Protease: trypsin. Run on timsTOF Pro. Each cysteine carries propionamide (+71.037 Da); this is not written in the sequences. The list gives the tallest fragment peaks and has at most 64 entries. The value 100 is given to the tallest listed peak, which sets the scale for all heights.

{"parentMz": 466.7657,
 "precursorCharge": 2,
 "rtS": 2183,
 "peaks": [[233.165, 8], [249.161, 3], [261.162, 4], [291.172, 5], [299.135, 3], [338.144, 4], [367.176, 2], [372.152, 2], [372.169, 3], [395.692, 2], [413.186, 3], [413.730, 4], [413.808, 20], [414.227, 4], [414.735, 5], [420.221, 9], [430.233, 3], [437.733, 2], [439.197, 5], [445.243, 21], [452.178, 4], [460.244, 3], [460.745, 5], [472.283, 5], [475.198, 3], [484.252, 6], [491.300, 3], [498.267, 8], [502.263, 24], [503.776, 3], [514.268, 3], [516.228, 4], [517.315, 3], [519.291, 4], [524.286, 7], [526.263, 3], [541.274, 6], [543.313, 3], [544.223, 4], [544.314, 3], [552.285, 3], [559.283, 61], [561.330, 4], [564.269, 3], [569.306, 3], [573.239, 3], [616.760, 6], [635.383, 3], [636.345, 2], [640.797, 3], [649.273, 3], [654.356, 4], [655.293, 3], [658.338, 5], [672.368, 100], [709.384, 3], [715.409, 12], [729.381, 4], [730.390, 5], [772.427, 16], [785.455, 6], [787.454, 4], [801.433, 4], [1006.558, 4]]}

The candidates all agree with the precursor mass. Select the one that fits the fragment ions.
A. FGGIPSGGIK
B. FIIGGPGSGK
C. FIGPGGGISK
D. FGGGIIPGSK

B - FIIGGPGSGK. Number of matched b and y ions: 2 for A, 8 for B, 3 for C and 2 for D.

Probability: 99%
Peak annotations: 672.368: y8, 559.283: y7, 502.263: y6, 445.243: y5, 233.165: a2, 785.455: y9, 484.252: y6-H2O, 541.274: y7-H2O, 291.172: y3, 261.162: b2, 729.381: b8, 654.356: y8-H2O, 299.135: int GPGS